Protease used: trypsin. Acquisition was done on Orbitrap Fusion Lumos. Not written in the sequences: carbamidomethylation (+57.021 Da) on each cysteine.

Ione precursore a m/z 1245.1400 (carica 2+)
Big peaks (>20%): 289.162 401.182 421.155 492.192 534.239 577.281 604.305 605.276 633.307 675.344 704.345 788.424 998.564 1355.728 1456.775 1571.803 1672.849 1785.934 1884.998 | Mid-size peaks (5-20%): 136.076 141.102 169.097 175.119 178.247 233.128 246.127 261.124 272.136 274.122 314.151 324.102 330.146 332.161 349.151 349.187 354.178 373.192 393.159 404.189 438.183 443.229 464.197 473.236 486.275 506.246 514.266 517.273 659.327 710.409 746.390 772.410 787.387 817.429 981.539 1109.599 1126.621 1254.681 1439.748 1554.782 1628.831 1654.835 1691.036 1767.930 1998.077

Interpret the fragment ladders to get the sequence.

For the precursor at m/z 1245.1400 in charge state 2+, the neutral mass is 2488.265 Da.

From a start of water plus a proton (19.018), the y ions read from the C-terminal end:
y1 175.119: +156.101 = R
y2 289.162: +114.043 = N
y3 404.189: +115.027 = D
y4 517.273: +113.084 = L/I
y5 604.305: +87.032 = S
y6 675.344: +71.039 = A
y7 788.424: +113.080 = L/I
y9 998.564: +210.140 = a gap that fits L/I + P (order open)
y10 1126.621: +128.057 = Q
y11 1254.681: +128.060 = Q
y12 1355.728: +101.047 = T
y13 1456.775: +101.047 = T
y14 1571.803: +115.028 = tentatively D
y15 1672.849: +101.046 = T
y16 1785.934: +113.085 = L/I
y17 1884.998: +99.064 = V
y18 1998.077: +113.079 = L/I
From the final y ion to the whole peptide (MH+): 491.20 = a gap that this step does not resolve

b fragments, read from the N-terminus, starting with one proton (1.007):
b2 169.097: +168.090 = a gap that fits A + P (order open)
b3 332.161: +163.064 = Y
b4 492.192: +160.031 = C(+57.02)
b5 605.276: +113.084 = L/I
b6 704.345: +99.069 = V
b7 817.429: +113.084 = L/I

The steps fix {168.090}YCLVLT{115.028}TTQQ{210.140}LASLDNR, where a mass stands for residues that they leave open. Any L could be I.

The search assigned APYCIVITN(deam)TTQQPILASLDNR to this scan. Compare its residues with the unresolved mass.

168.090: AP, 168.090 by calculation
115.028: N(deam), 115.027 by calculation
210.140: PI, 210.137 by calculation
Peptide mass: 2488.263 Da (calculated).

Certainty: 99%
Interpreted peaks:
175.119 → y1
289.162 → y2
404.189 → y3
517.273 → y4
604.305 → y5
675.344 → y6
788.424 → y7
998.564 → y9
1126.621 → y10
1254.681 → y11
1355.728 → y12
1456.775 → y13
1571.803 → y14
1672.849 → y15
1785.934 → y16
1884.998 → y17
1998.077 → y18
169.097 → b2
332.161 → b3
492.192 → b4
605.276 → b5
704.345 → b6
817.429 → b7
272.136 → y2-NH3
981.539 → y9-NH3
1109.599 → y10-NH3
1439.748 → y13-NH3
1554.782 → y14-NH3
1654.835 → y15-H2O
1767.930 → y16-H2O
314.151 → b3-H2O
141.102 → a2
464.197 → a4
577.281 → a5
233.128 → internal PY-CO
246.127 → internal CI-CO
261.124 → internal PY
274.122 → internal CI
324.102 → internal YC
354.178 → internal QQP
373.192 → internal CIV
421.155 → internal PYC
486.275 → internal CIVI
534.239 → internal PYCI
633.307 → internal PYCIV
746.390 → internal PYCIVI
136.076 → immonium Y